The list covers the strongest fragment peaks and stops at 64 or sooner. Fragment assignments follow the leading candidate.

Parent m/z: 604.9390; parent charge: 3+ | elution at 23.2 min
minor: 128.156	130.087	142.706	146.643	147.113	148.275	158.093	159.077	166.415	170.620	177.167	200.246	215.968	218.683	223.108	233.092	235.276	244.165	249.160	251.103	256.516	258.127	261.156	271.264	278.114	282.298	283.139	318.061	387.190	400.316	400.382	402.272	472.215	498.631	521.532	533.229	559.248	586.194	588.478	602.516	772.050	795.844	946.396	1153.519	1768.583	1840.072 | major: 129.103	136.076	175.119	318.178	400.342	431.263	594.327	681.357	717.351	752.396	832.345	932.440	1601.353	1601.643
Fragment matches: 129.103 = y1-H2O; 130.087 = y1-NH3; 136.076 = Y immonium; 147.113 = y1; 159.077 = internal-TG; 223.108 = internal-SY-CO; 233.092 = internal-SY-H2O; 251.103 = internal-SY; 261.156 = y2; 318.178 = y3; 431.263 = y4; 472.215 = b5; 559.248 = b6; 594.327 = y5; 681.357 = y6; 752.396 = y7; 832.345 = b9; 946.396 = b10; 1153.519 = y11
Leading candidate: KGGDNSTGDNDASYLGNK
Est. probability: 99%
Modified residues: none
Calculated mass: 1811.7922 Da
Neutral mass: 1811.795 Da
Residues whose order the peaks leave open: K1-N5, G8-D9

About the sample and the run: The sample was taken from Schistosoma mansoni. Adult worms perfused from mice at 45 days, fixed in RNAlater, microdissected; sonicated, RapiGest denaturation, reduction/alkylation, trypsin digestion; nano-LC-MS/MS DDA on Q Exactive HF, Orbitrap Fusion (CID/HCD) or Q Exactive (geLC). Recorded for this sample: material: esophageal fragment; time: adult, 45 days after mouse infection. The digesting enzyme was trypsin.